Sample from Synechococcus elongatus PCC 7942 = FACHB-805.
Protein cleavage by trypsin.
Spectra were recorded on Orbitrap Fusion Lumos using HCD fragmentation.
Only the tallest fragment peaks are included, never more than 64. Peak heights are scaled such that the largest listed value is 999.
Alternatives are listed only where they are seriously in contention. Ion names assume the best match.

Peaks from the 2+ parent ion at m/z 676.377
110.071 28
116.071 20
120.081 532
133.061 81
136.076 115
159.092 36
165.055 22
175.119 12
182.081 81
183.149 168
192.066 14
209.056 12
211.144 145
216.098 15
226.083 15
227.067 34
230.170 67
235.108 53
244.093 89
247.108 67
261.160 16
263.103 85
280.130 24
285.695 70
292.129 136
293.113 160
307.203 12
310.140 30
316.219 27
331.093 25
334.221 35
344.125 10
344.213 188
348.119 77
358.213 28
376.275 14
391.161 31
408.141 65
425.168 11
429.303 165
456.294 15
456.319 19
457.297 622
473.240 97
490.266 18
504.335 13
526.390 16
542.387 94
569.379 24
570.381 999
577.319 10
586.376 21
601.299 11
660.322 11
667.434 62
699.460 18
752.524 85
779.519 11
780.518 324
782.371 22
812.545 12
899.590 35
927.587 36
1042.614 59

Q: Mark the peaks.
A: b3 at 570.381, b2 at 457.297, immonium F at 120.081, b5 at 780.518, b1 at 344.213, LP-CO internal at 183.149, a2 at 429.303, y2-NH3 at 293.113, LP internal at 211.144, y2-H2O at 292.129, immonium Y at 136.076, PLFD internal at 473.240, a3 at 542.387, DQ internal at 244.093, a5 at 752.524, FD internal at 263.103, y1 at 182.081, whole tag at 230.170, y3-NH3 at 408.141, b4 at 667.434, b7 at 1042.614, FD-CO internal at 235.108, b6 at 927.587, a6 at 899.590, FDQ internal at 391.161, y2 at 310.140, PLF internal at 358.213, a1 at 316.219, y6 at 782.371, LF internal at 261.160, DQ-CO internal at 216.098, y3 at 425.168, PLFDQ internal at 601.299

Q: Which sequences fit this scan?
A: {"(tmt)-NLLPLFDQY": "99%"}

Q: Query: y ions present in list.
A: y1, y2, y3 and y6.

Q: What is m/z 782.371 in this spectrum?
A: m/z 782.371 represents y6, namely the last 6 residues (PLFDQY), charge 1+.

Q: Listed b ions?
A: b1, b2, b3, b4, b5, b6 and b7.